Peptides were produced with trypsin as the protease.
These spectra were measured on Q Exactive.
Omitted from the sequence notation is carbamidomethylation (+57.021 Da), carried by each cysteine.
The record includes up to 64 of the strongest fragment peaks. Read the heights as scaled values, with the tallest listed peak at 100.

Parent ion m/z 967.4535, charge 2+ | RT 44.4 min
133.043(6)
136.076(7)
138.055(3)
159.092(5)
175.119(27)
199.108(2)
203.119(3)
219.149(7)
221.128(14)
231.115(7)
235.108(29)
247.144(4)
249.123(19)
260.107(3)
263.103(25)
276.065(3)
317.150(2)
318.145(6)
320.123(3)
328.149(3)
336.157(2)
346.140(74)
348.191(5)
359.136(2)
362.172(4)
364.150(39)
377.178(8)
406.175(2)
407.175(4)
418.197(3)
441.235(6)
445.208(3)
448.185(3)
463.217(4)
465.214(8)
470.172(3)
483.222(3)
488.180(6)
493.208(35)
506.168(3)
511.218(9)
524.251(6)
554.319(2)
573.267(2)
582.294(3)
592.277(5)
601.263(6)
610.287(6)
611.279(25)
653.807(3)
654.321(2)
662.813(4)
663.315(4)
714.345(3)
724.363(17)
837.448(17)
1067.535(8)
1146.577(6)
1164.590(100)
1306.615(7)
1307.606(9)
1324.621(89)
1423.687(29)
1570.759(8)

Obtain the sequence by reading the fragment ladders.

The precursor at m/z 967.4535 with charge 2+ has a neutral mass of 1932.892 Da.

y ladder (C-terminus first), start = water + proton (19.018):
y1 175.119: +156.101 = R
y3 377.178: +202.059 = tentatively A + M, or D + S, order unknown
y4 524.251: +147.073 = F
y5 611.279: +87.028 = S
y6 724.363: +113.084 = L/I
y7 837.448: +113.085 = L/I
y9 1067.535: +230.087 = tentatively E + T, order unknown
y10 1164.590: +97.055 = P
y11 1324.621: +160.031 = C(+57.02)
y12 1423.687: +99.066 = V
y13 1570.759: +147.072 = F
MH+ minus the last y ion: 363.14 = a gap, not read here

With a proton (1.007) as the starting point, the b ladder from the N-terminus reads:
b2 263.103: +262.096 = tentatively D + F, or M + M, order unknown
b3 364.150: +101.047 = T
b4 511.218: +147.068 = F
b5 610.287: +99.069 = V

Result: [262.096 Da]TFVCP[230.087 Da]LLSF[202.059 Da]R, incomplete where a mass is shown. Any L could be I.

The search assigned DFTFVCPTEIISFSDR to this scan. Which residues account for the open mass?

262.096 Da is DF, whose residues add up to 262.095.
230.087 Da is TE, whose residues add up to 230.090.
202.059 Da is SD, whose residues add up to 202.059.
Calculated mass 1932.893 Da; observed 1932.892 Da.

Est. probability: 99%
Fragment matches:
- y1, 175.119
- y3, 377.178
- y4, 524.251
- y5, 611.279
- y6, 724.363
- y7, 837.448
- y9, 1067.535
- y10, 1164.590
- y11, 1324.621
- y11++, 662.813
- y12, 1423.687
- y13, 1570.759
- b2, 263.103
- b3, 364.150
- b4, 511.218
- b5, 610.287
- y10-H2O, 1146.577
- y11-H2O, 1306.615
- y11-H2O++, 653.807
- b3-H2O, 346.140
- b4-H2O, 493.208
- b5-H2O, 592.277
- a2, 235.108
- a3, 336.157
- a4, 483.222
- a5, 582.294
- internal PT, 199.108
- internal FV-CO, 219.149
- internal FT-CO, 221.128
- internal FT-H2O, 231.115
- internal FV, 247.144
- internal FT, 249.123
- internal VC, 260.107
- internal PTE, 328.149
- internal TFV, 348.191
- internal CPT, 359.136
- internal FVC, 407.175
- internal PTEI, 441.235
- internal CPTE, 488.180
- internal PTEII, 554.319
- imm(C(cam)), 133.043
- y11++ 13C, 663.315